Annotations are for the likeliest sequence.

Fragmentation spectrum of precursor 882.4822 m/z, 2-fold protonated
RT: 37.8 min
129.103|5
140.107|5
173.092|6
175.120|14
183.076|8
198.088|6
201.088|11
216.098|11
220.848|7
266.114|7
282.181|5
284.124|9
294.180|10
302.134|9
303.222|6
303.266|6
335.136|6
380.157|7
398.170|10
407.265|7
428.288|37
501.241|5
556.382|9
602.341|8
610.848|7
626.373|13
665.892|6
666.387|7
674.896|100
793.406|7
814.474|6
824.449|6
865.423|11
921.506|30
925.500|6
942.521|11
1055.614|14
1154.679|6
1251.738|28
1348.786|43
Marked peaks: [(428.288, "y(3) +PK[Propionyl]K"), (556.382, "y(4) +K"), (814.474, "y(6) +EE"), (942.521, "y(7) +Q"), (1055.614, "y(8) +I"), (1154.679, "y(9) +V"), (1251.738, "y(10) +P"), (626.373, "y(10)++"), (1348.786, "y(11) +P"), (674.896, "y(11)++"), (201.088, "b(2) +EA"), (302.134, "b(3) +T"), (129.103, "y(1)-H2O"), (925.500, "y(7)-NH3"), (665.892, "y(11)-H2O++"), (666.387, "y(11)-NH3++"), (183.076, "b(2)-H2O"), (284.124, "b(3)-H2O"), (398.170, "b(4)-H2O"), (173.092, "a(2)"), (198.088, "internal-TN-H2O"), (216.098, "internal-TN"), (282.181, "internal-PK[Propionyl]"), (294.180, "internal-PPV"), (407.265, "internal-PPVI")]
Best candidate: EATNPPVIQEEKPK[Propionyl]K
Match confidence: 90%
Modifications: propionylation on K14
Backbone bonds with an ion: 10 of 14
From protein: Protein disulfide-isomerase A3 (PDIA3, P30101)
Position in protein: 483-497

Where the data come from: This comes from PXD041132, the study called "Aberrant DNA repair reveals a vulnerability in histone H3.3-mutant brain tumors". Organism(s): Homo sapiens. Conditions of this sample: strain: U2OS; material: cells (histone gel bands from total extract). Proteins were proteolysed with trypsin. Instrument: Q Exactive HF, HCD.